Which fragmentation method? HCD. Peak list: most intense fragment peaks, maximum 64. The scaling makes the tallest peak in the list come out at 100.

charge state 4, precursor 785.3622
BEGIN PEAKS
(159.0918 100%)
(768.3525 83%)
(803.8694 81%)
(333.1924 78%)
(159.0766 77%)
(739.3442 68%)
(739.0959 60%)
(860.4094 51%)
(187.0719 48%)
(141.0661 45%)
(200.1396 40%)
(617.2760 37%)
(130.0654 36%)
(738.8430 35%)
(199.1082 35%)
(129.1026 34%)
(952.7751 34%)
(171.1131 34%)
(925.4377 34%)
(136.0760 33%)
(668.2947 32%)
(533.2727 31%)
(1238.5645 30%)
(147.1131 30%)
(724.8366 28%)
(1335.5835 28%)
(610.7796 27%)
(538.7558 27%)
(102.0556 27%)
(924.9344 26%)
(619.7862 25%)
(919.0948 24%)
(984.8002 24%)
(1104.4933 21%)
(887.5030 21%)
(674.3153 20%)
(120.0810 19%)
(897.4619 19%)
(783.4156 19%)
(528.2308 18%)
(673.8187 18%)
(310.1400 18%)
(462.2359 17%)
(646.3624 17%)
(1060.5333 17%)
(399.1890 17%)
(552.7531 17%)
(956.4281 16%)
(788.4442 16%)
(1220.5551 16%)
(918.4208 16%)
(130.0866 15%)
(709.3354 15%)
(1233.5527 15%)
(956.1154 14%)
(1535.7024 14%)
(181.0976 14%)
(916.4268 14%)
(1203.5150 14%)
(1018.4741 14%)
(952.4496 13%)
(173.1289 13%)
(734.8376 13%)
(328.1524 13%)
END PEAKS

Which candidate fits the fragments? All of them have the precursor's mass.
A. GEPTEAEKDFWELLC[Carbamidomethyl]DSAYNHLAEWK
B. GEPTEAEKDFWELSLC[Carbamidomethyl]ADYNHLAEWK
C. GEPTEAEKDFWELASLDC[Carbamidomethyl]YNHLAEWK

Answer: C

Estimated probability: 0.99
Assignments: {"147.1131": "y_1", "333.1924": "y_2", "462.2359": "y_3", "533.2727": "y_4", "646.3624": "y_5", "783.4156": "y_6", "897.4619": "y_7", "1060.5333": "y_8", "1220.5551": "y_9", "610.7796": "y_9^2+", "1335.5835": "y_10", "668.2947": "y_10^2+", "724.8366": "y_11^2+", "1535.7024": "y_12", "768.3525": "y_12^2+", "803.8694": "y_13^2+", "860.4094": "y_14^2+", "924.9344": "y_15^2+", "952.4496": "y_23^3+", "984.8002": "y_24^3+", "738.8430": "y_24^4+", "187.0719": "b_2", "1104.4933": "b_10", "552.7531": "b_10^2+", "129.1026": "y_1-H2O", "130.0866": "y_1-NH3", "1203.5150": "y_9-NH3", "916.4268": "y_15-NH3^2+", "159.0766": "a_2", "171.1131": "internal PT-CO", "181.0976": "internal PT-H2O", "199.1082": "internal PT", "310.1400": "internal EPT-H2O", "328.1524": "internal EPT", "399.1890": "internal PTEA", "528.2308": "internal PTEAE", "102.0556": "E immonium", "120.0810": "F immonium", "136.0760": "Y immonium", "159.0918": "W immonium", "739.0959": "y_24^4+ 13C", "739.3442": "y_24^4+ 13C2", "925.4377": "y_15^2+ 13C"}